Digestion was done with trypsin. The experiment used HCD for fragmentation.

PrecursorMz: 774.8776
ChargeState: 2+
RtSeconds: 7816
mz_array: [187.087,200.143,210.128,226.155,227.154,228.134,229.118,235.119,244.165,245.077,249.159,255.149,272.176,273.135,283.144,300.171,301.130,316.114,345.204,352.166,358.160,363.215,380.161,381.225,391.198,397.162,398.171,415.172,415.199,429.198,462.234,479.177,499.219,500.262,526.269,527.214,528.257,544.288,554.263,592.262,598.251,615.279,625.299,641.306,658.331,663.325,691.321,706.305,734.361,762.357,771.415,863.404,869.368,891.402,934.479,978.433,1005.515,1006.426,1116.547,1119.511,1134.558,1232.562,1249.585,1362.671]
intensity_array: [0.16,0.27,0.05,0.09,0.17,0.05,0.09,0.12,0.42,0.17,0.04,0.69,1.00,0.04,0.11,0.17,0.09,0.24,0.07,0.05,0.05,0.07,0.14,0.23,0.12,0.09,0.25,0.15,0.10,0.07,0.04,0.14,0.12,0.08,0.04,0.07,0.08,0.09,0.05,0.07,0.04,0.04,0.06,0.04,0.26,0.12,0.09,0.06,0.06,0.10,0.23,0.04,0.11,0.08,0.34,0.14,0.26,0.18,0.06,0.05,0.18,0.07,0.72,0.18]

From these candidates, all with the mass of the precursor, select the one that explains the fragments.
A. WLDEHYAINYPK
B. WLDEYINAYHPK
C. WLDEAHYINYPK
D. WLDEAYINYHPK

It's D: WLDEAYINYHPK.

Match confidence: confident
Fragment matches:
  226.155 y2-H2O
  228.134 int. IN
  229.118 int. LD
  235.119 int. HP
  244.165 y2
  245.077 int. DE
  272.176 a2
  273.135 int. YH-CO
  300.171 b2
  301.130 int. YH
  316.114 int. DEA
  358.160 int. LDE
  363.215 y3-H2O
  381.225 y3
  391.198 int. YIN
  415.172 int. NYH
  415.199 b3
  429.198 int. LDEA
  462.234 int. AYIN
  479.177 int. DEAY
  528.257 int. INYH
  544.288 y4
  554.263 int. YINY
  615.279 b5
  625.299 y10^2
  641.306 y5-NH3
  658.331 y5
  771.415 y6
  934.479 y7
  1005.515 y8
  1116.547 y9-H2O
  1134.558 y9
  1232.562 y10-NH3
  1249.585 y10
  1362.671 y11